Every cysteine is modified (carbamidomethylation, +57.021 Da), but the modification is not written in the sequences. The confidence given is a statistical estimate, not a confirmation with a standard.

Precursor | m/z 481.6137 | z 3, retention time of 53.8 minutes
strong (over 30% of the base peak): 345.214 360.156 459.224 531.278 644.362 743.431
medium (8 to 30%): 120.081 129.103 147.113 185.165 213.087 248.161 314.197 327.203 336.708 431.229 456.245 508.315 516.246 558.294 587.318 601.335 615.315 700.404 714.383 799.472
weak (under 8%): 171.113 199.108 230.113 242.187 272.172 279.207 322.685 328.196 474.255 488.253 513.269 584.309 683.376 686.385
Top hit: IKPDFVVIGEPTK
Estimated probability: 99%
Lower-ranked matches: n/a
Modified residues: none | Formula: C68H111N15O19 | Precursor mass error: +0.8 ppm | Intensity explained: 79% | Bonds covered: 9 of 12
Peaks accounted for: y5 = 531.28 | y3 = 345.21 | y6 = 644.36 | y7 = 743.43 | internal PDF = 360.16 | internal PDFV = 459.22 | b6 = 700.40 | y1-H2O = 129.10 | b7 = 799.47 | internal PD = 213.09 | b5 = 601.34 | internal PDFVV = 558.29 | y3-H2O = 327.20 | immonium F = 120.08 | y1 = 147.11 | y2 = 248.16 | y4-H2O = 456.25 | internal PT = 199.11 | b5-NH3 = 584.31 | b6-NH3 = 683.38 | internal IG = 171.11 | internal KPDF = 488.25 | y6++ = 322.69 | y5-H2O = 513.27 | y4 = 474.26 | b2 = 242.19

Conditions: Species sampled: Moorella thermoacetica ATCC 39073. Sample conditions: strain: ATCC 39073. Protein cleavage by trypsin. Instrument = Orbitrap Fusion Lumos; fragmentation = HCD.